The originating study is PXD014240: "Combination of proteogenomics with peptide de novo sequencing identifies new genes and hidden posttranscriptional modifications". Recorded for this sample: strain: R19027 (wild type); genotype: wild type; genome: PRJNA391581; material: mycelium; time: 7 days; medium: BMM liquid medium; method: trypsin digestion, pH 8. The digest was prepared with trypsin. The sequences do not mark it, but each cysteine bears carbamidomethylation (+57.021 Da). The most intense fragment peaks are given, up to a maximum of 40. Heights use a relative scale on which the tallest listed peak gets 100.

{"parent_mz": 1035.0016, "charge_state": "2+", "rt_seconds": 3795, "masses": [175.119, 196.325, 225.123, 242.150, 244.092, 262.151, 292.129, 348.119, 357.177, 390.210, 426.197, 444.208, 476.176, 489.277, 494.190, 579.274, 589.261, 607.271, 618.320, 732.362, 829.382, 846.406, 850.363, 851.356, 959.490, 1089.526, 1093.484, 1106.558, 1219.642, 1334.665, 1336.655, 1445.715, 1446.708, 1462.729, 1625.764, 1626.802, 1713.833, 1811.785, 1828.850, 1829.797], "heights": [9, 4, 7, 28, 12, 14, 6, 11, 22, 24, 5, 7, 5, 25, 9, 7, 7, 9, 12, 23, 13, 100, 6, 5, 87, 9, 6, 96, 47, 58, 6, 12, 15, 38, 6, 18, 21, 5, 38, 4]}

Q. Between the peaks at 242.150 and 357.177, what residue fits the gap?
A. Gap 115.027: aspartate (D), residue mass 115.027.

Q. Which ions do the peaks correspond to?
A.
175.119 → y1 +R
262.151 → y2 +S
390.210 → y3 +Q
489.277 → y4 +V
618.320 → y5 +E
732.362 → y6 +N
846.406 → y7 +N
959.490 → y8 +I
1106.558 → y9 +F
1219.642 → y10 +L
1334.665 → y11 +D
1462.729 → y12 +Q
242.150 → b2 +LQ
357.177 → b3 +D
444.208 → b4 +S
607.271 → b5 +Y
850.363 → b7 +QD
829.382 → y7-NH3
1089.526 → y9-NH3
225.123 → b2-NH3
426.197 → b4-H2O
589.261 → b5-H2O
1093.484 → b9-NH3
579.274 → a5
244.092 → internal-QD
292.129 → internal-YQ
494.190 → internal-QDSY

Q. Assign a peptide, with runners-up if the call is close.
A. LQDSYQDLFINNEVQSR
Conf.: 99%
Other candidates: n/a

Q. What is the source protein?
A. Importin N-terminal domain-containing protein (SMACR_04697, A0A8S8ZN91), residues 297 to 313.

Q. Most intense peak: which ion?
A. At m/z 846.406 the ion is y7, which denotes the last 7 residues (NNEVQSR), charge 1+.